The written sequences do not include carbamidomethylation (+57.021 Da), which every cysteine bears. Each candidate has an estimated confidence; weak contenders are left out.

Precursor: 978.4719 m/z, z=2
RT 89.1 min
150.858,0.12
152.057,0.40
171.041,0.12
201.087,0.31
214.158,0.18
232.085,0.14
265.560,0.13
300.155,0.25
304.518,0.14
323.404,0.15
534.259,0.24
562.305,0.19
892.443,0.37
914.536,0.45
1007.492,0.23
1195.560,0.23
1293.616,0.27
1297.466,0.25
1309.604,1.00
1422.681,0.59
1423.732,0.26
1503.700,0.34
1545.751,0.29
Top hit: AEVYALNTSDGTTAWQTK (90%)
Precursor mass error: +1.0 ppm
Share of listed intensity explained: 51%
Cleavages seen: 8 of 17
Neutral mass: 1954.929 Da
Ion assignments: y4 562.305; y8 892.443; y9 1007.492; y11 1195.560; y12 1309.604; y13 1422.681; b2 201.087; b3 300.155; b5 534.259

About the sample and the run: Species sampled: Salmonella enterica subsp. enterica serovar Typhimurium str. 14028S. Sample details: strain: 14028s (NCTC 12023); genotype: wild type; material: whole cell lysate; treatment: growth temperature 20 °C; medium: LB medium. Proteins were proteolysed with trypsin. The spectra were recorded on Q Exactive.